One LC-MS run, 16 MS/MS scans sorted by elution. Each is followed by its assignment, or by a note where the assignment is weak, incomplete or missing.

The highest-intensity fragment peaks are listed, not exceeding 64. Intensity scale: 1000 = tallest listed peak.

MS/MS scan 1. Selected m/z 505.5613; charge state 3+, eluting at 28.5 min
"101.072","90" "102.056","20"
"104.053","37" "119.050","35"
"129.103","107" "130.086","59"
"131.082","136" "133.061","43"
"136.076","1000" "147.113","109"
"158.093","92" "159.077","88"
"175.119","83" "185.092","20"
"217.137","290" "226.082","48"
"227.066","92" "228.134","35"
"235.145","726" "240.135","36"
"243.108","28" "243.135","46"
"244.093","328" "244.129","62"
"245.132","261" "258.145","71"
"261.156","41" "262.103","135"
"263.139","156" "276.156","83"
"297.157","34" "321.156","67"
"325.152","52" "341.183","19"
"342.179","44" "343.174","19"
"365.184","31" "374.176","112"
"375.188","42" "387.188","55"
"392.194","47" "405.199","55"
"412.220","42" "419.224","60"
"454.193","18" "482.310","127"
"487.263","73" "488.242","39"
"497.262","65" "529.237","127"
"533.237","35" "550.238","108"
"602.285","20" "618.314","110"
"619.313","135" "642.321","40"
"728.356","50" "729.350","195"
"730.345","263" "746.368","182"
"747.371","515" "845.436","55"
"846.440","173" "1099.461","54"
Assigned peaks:
102.056	imm. E
129.103	y1-H2O
130.086	y1-NH3
131.082	y2²⁺
147.113	y1
159.077	b2
244.129	y2-NH3
261.156	y2
550.238	y10²⁺
1099.461	y10
Call: SAGSIPGEHSTDN(deam)NK (low, 40%)

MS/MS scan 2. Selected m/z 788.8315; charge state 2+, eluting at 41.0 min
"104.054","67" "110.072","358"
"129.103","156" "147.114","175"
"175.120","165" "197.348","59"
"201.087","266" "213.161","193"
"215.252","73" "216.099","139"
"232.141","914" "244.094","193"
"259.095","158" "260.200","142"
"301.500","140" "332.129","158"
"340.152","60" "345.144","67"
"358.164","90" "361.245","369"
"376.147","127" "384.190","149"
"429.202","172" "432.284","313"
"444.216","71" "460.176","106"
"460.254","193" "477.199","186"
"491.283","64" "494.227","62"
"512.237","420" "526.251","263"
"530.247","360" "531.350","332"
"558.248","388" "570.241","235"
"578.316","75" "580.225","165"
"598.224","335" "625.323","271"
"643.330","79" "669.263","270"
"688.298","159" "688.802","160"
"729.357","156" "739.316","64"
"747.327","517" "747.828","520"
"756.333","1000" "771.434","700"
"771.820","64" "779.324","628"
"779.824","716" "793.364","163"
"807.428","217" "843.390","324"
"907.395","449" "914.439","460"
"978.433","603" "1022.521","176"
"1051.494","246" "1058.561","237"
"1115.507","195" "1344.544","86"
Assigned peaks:
104.054	imm. M
110.072	imm. H
175.120	y1
201.087	b2
232.141	y2
332.129	b3
340.152	int ELD-H2O
358.164	int ELD
460.254	y4
526.251	y10-CH4SO²⁺
558.248	y10²⁺
580.225	b5-H2O
598.224	b5
669.263	b6
688.298	y12²⁺
688.802	y12²⁺+i
729.357	y7-CH4SO
756.333	prec-CH4SO²⁺
779.324	prec-H2O²⁺
779.824	prec-NH3²⁺
793.364	y7
907.395	y8
914.439	y9-CH4SO
978.433	y9
1051.494	y10-CH4SO
1115.507	y10
1344.544	b12
Call: EAMEHANGM(ox)ELDGR selected as M+1 (very high, 99%)
Chemical formula: C61H98N20O25S2 | Theoretical neutral mass: 1574.6453 Da | Order taken from the database: E1-A2, G8-E10, L11-D12

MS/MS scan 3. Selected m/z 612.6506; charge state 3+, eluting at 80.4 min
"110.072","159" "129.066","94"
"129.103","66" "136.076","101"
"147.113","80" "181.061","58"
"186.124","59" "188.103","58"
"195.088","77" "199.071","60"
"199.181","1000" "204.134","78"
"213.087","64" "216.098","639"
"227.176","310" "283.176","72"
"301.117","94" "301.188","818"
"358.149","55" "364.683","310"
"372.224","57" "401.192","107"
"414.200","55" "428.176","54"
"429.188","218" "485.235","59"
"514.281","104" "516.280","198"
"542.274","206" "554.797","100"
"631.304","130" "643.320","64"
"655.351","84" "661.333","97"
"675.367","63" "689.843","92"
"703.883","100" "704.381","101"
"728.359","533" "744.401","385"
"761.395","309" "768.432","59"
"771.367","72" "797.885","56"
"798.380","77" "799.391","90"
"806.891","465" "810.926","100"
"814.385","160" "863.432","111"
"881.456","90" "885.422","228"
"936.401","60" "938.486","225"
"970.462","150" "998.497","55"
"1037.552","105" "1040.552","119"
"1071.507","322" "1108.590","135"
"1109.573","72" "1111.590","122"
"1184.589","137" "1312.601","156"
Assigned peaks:
110.072	imm. H
188.103	a2
199.071	b2-NH3
216.098	b2
301.117	int N(deam)GGA
554.797	y12²⁺
675.367	y15²⁺
703.883	y16²⁺
704.381	y16²⁺+i
728.359	b8
744.401	y8
761.395	y17²⁺
799.391	b9
810.926	y18²⁺
881.456	y9
938.486	y10
1037.552	y11
1108.590	y12
Call: TNVN(deam)GGAIAVGHPLGASGSR (high, 90%)
Chemical formula: C76H126N26O27 | Theoretical neutral mass: 1834.9286 Da | Order taken from the database: T1-N2, G6-I8, P13-R20

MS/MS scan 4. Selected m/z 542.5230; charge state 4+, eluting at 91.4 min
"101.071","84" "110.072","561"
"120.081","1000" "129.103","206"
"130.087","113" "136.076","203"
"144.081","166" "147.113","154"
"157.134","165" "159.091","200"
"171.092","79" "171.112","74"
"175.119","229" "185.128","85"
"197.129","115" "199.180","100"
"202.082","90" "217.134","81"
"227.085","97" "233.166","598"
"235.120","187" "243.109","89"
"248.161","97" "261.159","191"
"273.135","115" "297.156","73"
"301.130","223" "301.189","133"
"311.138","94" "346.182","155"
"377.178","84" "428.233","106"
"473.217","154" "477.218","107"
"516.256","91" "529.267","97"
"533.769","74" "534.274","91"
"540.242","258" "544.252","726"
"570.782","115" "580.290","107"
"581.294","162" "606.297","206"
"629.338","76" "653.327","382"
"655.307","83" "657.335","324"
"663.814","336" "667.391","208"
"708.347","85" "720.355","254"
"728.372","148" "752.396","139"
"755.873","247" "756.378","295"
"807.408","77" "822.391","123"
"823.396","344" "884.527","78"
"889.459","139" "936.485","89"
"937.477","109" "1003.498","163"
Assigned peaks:
110.072	imm. H
136.076	imm. Y
157.134	int AI-CO
175.119	y1
185.128	int AI
273.135	a2
297.156	y7³⁺
301.130	b2
377.178	y3
473.217	b4
516.256	a5
540.242	y4
544.252	b5
570.782	y9²⁺
606.297	y10²⁺
629.338	a6
653.327	y5
655.307	y11-NH3²⁺
657.335	b6
663.814	y11²⁺
708.347	b13²⁺
720.355	y12²⁺
728.372	b7
752.396	y6
755.873	y13²⁺
756.378	y13²⁺+i
889.459	y7
1003.498	y8
Call: HYTAAIALDAHNHVLYSN(deam)R (very high, 98%)
Chemical formula: C96H143N29O29 | Theoretical neutral mass: 2166.0607 Da | Protein: Stress-induced-phosphoprotein 1 (STIP1, A0A8V0X7X7) | Position in protein: 33-51 | Order taken from the database: H1-Y2, T3-A4, S17-N18

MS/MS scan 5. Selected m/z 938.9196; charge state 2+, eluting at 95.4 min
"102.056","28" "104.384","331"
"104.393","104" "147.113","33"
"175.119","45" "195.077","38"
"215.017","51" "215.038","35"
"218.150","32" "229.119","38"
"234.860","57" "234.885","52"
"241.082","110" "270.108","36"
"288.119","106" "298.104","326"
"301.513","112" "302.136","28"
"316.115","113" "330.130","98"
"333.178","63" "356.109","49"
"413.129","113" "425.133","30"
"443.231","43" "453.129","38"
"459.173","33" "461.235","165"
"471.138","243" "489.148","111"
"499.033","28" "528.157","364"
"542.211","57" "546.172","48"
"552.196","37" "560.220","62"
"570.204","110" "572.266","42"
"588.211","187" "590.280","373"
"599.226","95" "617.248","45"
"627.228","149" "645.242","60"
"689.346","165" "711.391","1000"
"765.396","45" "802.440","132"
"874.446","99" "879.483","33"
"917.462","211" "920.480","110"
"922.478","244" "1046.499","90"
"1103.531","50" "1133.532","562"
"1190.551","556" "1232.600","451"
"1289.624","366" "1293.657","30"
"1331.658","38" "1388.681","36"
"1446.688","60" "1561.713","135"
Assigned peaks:
102.056	a1
147.113	y1
218.150	y2
229.119	int DL
288.119	a2
298.104	b2-H2O
316.115	b2
330.130	int DDV
333.178	y3
413.129	b3-H2O
443.231	y4-H2O
461.235	y4
528.157	b4-H2O
546.172	b4
572.266	y5-H2O
590.280	y5
627.228	b5-H2O
645.242	b5
689.346	y6
802.440	y7
917.462	y8
1046.499	y9
1133.532	y10
1232.600	y11
1331.658	y12
1446.688	y13
1561.713	y14
Call: EE(cam)DDVVSEDLVEQDAK (low, 45%); else E(cam)EDDVVSEDLVEQDAK (very low, 30%)
These differ only in where the modification sits.

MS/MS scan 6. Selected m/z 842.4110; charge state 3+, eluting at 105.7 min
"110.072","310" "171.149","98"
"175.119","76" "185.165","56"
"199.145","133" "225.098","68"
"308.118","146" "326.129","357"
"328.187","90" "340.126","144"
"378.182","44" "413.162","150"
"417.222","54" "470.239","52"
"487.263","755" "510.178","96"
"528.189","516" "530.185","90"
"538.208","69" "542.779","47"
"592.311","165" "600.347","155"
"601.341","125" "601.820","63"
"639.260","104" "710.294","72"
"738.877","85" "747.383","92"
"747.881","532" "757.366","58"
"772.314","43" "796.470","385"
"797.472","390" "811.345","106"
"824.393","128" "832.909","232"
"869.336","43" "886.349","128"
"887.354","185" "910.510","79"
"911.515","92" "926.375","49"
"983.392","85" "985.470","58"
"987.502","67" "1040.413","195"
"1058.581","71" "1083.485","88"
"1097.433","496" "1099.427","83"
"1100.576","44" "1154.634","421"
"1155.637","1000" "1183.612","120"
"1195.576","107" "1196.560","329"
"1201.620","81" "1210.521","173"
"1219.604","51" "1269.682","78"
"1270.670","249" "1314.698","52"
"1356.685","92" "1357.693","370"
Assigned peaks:
171.149	a2
199.145	b2
328.187	b3
378.182	y3
538.208	y4
542.779	b10-NH3²⁺
639.260	y5
710.294	y6
811.345	y7
926.375	y8
983.392	y9
1040.413	y10
1097.433	y11
1210.521	y12
Call: VVEVTGK(cm)GC(cam)ITIIGGGDTATC(cam)C(cam)AK (very low, 35%)

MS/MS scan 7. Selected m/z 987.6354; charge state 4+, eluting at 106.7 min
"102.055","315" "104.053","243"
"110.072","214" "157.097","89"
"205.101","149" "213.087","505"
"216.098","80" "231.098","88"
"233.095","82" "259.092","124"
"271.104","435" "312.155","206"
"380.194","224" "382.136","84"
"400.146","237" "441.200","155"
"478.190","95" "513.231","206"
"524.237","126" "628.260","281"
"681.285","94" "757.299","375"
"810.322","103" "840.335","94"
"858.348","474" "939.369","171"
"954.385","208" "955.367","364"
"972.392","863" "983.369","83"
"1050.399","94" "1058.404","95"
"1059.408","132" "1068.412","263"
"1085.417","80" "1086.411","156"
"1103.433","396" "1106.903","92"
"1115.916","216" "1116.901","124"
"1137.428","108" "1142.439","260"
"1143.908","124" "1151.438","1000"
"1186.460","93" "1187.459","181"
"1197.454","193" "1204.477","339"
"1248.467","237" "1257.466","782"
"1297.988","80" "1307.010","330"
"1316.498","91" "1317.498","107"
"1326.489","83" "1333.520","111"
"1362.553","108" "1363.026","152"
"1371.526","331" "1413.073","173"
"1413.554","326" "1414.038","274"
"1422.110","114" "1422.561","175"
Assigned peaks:
102.055	a1
104.053	imm. M
110.072	imm. H
205.101	int TM-CO
213.087	int PD
216.098	int NT
231.098	int ET
233.095	int TM
259.092	int EE
271.104	y2
312.155	int PDV
380.194	b3
382.136	y3-H2O
400.146	y3
441.200	int PDVE
478.190	y8-NH3²⁺
513.231	y4
628.260	y5
681.285	b6
757.299	y6
810.322	b7
840.335	y7-H2O
858.348	y7
939.369	b8
954.385	y8-H2O
955.367	y8-NH3
972.392	y8
1050.399	b9-H2O
1058.404	b17²⁺
1068.412	b9
1085.417	y9-H2O
1086.411	y9-NH3
1103.433	y9
1106.903	b18-H2O²⁺
1115.916	b18²⁺
1151.438	b19²⁺
1186.460	y10-H2O
1187.459	y10-NH3
1197.454	b10
1204.477	y10
1248.467	b21-H2O²⁺
1257.466	b21²⁺
1307.010	b22²⁺
1316.498	y11-NH3
1317.498	y11-NH3+i
1326.489	b11
1333.520	y11
1363.026	b23-NH3²⁺
1371.526	b23²⁺
Call: ELHGEDEEEEEEDEEMRDAPDVETMNTEDIEHD selected as M+2 (very high, 99%)
Chemical formula: C156H233N41O75S2 | Theoretical neutral mass: 3944.5120 Da | Protein: Protein phosphatase 1 regulatory inhibitor subunit 2 (PPP1R2, A0A8V0YUF9) | Position in protein: 180-212 | Order taken from the database: E1-H3, G4-D6, E12-R17, P20-D21, H32-D33

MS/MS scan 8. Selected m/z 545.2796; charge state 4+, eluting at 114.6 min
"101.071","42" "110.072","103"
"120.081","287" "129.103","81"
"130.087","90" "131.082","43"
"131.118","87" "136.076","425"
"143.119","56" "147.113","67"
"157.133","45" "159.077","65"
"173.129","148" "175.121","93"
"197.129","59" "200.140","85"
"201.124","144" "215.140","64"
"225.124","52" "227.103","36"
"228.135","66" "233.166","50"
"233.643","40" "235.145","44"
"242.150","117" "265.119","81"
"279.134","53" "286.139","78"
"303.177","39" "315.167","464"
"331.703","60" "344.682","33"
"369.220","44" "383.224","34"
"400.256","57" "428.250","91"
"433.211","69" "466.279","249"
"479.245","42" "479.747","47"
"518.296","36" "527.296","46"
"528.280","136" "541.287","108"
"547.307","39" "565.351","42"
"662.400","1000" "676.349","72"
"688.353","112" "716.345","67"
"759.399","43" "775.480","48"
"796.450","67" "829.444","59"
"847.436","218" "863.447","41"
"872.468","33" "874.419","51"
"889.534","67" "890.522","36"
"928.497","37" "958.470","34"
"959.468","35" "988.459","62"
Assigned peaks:
110.072	imm. H
120.081	imm. F
131.082	a2
136.076	imm. Y
159.077	b2
175.121	y1
286.139	int LGD
344.682	y6²⁺
541.287	y5
688.353	y6
759.399	y7
829.444	b8
874.419	y8
988.459	y9
Call: ASLSK(cam)LGDVYVNDAFGTAHR (very low, 35%)

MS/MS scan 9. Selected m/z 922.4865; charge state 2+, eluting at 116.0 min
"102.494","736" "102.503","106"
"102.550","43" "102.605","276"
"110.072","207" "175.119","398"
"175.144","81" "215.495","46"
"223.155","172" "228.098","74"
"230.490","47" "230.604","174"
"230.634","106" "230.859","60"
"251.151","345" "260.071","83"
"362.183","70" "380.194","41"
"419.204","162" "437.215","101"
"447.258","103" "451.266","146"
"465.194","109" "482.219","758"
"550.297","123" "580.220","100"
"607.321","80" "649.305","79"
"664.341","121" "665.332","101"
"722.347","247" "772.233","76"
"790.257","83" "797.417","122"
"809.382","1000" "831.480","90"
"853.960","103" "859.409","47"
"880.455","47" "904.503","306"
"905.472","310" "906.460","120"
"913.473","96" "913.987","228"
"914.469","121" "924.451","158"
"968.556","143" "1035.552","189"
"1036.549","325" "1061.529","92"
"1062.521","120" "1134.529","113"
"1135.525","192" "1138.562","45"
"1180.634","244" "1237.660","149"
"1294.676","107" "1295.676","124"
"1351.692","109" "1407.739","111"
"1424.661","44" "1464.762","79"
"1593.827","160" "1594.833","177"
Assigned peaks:
110.072	imm. H
175.119	y1
223.155	a2
251.151	b2
419.204	b3-H2O
437.215	b3
451.266	int HSII
550.297	b4
664.341	b5
797.417	y13²⁺
853.960	y14²⁺
968.556	y8
1180.634	y10
1294.676	y11
1295.676	y11+i
1593.827	y13
1594.833	y13+i
Call: HLE(cam)INPDHSIIETLR (moderate, 75%)

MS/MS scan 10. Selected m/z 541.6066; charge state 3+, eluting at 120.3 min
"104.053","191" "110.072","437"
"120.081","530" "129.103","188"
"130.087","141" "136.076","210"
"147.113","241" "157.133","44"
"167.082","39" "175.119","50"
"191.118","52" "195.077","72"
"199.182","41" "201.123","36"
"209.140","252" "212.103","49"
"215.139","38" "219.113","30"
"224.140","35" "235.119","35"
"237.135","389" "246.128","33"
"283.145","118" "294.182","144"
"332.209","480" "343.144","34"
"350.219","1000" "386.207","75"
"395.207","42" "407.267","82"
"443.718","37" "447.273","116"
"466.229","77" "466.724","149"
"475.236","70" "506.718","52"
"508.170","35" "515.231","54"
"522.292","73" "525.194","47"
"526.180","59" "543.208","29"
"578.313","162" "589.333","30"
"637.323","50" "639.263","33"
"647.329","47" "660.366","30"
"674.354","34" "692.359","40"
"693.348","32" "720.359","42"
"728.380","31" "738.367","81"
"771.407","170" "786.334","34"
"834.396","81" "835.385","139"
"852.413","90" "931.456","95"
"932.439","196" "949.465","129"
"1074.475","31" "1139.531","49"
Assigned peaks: nothing assigned
Call: unidentified

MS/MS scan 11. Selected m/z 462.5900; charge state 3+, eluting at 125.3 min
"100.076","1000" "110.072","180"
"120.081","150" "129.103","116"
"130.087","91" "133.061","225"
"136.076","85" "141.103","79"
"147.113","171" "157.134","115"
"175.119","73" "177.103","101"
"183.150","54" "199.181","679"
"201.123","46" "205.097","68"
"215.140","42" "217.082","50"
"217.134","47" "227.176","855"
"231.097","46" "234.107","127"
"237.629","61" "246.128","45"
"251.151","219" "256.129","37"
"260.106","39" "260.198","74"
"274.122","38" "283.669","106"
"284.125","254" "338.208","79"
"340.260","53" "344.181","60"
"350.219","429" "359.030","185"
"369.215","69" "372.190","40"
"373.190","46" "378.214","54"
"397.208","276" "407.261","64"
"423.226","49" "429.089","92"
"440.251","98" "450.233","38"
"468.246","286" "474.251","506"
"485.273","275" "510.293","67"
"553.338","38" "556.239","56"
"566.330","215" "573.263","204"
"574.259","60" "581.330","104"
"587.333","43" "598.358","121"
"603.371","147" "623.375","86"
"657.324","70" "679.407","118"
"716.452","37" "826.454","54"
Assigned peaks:
120.081	b2-H2O²⁺
129.103	y1-H2O
130.087	y1-NH3
147.113	y1
260.198	y2
350.219	y6-NH3²⁺
372.190	b3
407.261	y7²⁺
556.239	b5-NH3
573.263	b5
603.371	y5
716.452	y6
Call: K(cam)ADSNPLTEILK (very low, 35%)

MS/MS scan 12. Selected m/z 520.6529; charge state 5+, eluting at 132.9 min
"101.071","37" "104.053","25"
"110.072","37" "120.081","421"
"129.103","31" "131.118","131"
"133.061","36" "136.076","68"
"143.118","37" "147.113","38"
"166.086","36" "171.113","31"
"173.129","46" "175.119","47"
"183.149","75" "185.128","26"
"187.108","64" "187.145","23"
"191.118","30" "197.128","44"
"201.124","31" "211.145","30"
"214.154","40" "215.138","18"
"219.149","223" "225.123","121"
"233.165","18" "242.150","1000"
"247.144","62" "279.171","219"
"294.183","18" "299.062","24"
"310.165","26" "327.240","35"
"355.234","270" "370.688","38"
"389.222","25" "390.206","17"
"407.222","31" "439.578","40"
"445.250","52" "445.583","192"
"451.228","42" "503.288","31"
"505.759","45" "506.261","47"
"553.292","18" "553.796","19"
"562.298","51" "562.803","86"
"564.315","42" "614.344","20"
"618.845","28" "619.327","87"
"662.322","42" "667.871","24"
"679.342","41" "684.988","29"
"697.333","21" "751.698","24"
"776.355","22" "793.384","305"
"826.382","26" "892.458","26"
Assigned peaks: nothing assigned
Call: not identified

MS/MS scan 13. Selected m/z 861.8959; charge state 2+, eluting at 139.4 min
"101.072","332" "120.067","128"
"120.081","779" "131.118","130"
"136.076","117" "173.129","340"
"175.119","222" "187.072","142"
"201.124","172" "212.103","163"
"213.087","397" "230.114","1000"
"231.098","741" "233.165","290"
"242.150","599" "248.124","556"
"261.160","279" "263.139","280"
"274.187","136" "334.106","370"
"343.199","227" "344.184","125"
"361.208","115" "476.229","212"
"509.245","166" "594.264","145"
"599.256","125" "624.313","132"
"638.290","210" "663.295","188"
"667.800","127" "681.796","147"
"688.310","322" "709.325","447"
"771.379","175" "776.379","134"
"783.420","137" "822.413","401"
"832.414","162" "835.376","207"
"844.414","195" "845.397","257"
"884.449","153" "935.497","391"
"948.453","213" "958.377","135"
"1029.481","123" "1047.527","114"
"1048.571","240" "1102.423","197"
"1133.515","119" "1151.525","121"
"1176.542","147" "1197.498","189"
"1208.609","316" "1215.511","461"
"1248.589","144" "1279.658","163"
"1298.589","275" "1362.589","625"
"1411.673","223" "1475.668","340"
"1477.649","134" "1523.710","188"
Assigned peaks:
101.072	imm. Q
120.067	y1
120.081	imm. F
187.072	b2
230.114	y2-H2O
231.098	y2-NH3
248.124	y2
334.106	b3
343.199	y3-H2O
344.184	y3-NH3
361.208	y3
599.256	b11-H2O²⁺
681.796	b12²⁺
884.449	y8-H2O
958.377	b8
1102.423	b10
1197.498	b11-H2O
1215.511	b11
1298.589	b12-CH4SO
1362.589	b12
1411.673	b13-CH4SO
1475.668	b13
Call: GEM(ox)MDLQHGSLFLQT (high, 95%)
Chemical formula: C73H115N19O25S2 | Theoretical neutral mass: 1721.7753 Da | Order taken from the database: G1-E2, M4-H8, G9-S10

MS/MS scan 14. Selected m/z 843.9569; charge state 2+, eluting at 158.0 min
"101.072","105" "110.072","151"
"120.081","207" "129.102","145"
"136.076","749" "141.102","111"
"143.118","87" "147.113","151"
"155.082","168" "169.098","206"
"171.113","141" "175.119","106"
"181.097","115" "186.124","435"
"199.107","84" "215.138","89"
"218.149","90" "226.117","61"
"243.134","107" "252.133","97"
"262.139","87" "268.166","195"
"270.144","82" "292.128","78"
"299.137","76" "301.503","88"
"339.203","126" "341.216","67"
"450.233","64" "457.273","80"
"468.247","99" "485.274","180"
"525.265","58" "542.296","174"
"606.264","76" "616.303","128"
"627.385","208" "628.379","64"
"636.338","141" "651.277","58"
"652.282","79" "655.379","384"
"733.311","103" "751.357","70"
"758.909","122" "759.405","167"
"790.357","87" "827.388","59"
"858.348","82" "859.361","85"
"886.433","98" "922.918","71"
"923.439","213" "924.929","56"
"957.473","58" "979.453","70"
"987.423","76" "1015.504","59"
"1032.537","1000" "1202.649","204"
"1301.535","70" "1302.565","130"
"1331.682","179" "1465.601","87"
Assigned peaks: nothing assigned
Call: no reliable match

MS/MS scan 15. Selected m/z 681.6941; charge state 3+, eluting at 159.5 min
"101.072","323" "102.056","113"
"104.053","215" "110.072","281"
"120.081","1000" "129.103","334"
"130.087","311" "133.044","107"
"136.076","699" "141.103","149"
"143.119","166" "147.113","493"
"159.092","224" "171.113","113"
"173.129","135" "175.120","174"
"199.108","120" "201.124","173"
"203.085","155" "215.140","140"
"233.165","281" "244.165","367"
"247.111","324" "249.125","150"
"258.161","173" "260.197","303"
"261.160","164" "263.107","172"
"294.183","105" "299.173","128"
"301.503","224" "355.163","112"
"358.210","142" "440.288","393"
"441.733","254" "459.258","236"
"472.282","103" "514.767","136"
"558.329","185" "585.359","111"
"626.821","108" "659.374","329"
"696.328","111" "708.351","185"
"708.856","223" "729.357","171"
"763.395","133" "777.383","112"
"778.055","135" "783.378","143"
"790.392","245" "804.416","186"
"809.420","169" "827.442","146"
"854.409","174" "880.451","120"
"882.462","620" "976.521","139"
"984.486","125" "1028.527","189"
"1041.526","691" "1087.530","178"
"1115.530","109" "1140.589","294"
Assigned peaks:
101.072	imm. Q
120.081	imm. F
129.103	y1-H2O
130.087	y1-NH3
147.113	y1
244.165	y2
249.125	b2
299.173	int GIQ
358.210	y3
440.288	int IQVV
459.258	y4
558.329	y5
659.374	y6
1041.526	y10
1140.589	y11
Call: FTASVGIQVVGD(-h2o)DLTVTNPK (low, 45%); else FTASVGIQVVGDD(-h2o)LTVTNPK (low, 45%)
These differ only in where the modification sits.
Protein: Alpha-enolase (ENO1, P51913) | Position in protein: 307-326

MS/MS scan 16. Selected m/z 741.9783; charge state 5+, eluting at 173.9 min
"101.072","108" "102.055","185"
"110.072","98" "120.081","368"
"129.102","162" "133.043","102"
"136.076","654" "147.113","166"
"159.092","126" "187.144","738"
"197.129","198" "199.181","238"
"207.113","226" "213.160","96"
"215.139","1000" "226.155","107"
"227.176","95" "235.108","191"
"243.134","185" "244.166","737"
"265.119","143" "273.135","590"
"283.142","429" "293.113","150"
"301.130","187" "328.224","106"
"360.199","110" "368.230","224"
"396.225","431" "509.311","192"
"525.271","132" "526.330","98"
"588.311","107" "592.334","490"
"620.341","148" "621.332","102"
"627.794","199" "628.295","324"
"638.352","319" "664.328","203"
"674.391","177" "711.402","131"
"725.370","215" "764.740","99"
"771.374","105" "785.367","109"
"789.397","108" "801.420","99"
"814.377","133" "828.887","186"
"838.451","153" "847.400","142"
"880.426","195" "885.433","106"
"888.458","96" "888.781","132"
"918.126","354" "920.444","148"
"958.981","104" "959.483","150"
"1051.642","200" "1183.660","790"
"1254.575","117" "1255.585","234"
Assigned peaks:
101.072	imm. Q
102.055	a1
110.072	imm. H
120.081	imm. F
129.102	y1-H2O
133.043	imm. C(cam)
136.076	imm. Y
147.113	y1
215.139	a2
226.155	y2-H2O
243.134	b2
244.166	y2
283.142	int PAN
396.225	int IPAN
509.311	int PANII
525.271	b5
620.341	b6-H2O
621.332	b6-NH3
638.352	b6
674.391	y12²⁺
888.458	y23³⁺
1051.642	y9
Call: EIPANIIYEDEQC(cam)LAFHDISPQAPTHFLVIPK (high, 90%)
Chemical formula: C170H257N41O50S | Theoretical neutral mass: 3704.8549 Da | Protein: Protein kinase C inhibitor (chPKCI, Q9I882) | Position in protein: 26-57 | Order taken from the database: E1-I2, P3-N5, I7-E9, D10-S20, P21-A23, P24-I30

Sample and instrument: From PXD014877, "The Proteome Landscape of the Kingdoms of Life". Experimental condition: organism: Gallus gallus; fraction: high-pH fraction 7. Peptides were generated by digestion with trypsin. MS2 spectra: HCD, acquired on Q Exactive.